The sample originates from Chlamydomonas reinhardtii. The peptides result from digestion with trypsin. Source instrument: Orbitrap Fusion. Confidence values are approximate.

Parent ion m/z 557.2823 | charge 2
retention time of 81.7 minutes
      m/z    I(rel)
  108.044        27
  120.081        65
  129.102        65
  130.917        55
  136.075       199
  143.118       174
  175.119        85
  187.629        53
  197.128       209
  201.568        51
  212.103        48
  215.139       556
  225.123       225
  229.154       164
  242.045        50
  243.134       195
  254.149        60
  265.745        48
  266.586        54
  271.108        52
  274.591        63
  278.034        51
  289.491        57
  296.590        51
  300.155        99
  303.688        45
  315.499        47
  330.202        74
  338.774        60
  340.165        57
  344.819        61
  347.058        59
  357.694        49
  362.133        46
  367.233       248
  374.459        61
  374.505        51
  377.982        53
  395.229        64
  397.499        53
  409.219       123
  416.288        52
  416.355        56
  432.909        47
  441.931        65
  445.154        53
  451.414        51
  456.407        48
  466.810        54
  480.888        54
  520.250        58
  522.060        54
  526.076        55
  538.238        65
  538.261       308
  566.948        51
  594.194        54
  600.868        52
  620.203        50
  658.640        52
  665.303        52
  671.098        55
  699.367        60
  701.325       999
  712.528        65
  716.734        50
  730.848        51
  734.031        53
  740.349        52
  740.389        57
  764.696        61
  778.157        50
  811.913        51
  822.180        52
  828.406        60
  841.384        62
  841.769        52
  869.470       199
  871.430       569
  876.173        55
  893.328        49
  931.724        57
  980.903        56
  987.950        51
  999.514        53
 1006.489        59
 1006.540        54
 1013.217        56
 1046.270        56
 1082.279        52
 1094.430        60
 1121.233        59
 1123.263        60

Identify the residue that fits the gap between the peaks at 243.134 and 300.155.
They sit 57.021 apart, and that matches glycine (G) (residue mass 57.021).

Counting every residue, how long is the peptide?
It has 9 residues.

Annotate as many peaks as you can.
175.119 = y1 | 409.219 = y3 | 538.261 = y4 | 701.325 = y5 | 871.430 = y7 | 243.134 = b2 | 300.155 = b3 | 520.250 = y4-H2O | 225.123 = b2-H2O | 395.229 = b4-H2O | 215.139 = a2 | 120.081 = immonium F | 136.075 = immonium Y

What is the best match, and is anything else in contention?
ELGIYESFR
Confidence: high, 99%

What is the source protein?
CCT-beta (CHLRE_09g416750v5, A0A2K3DG23), residues 487 to 495.

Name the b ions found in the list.
b2 and b3.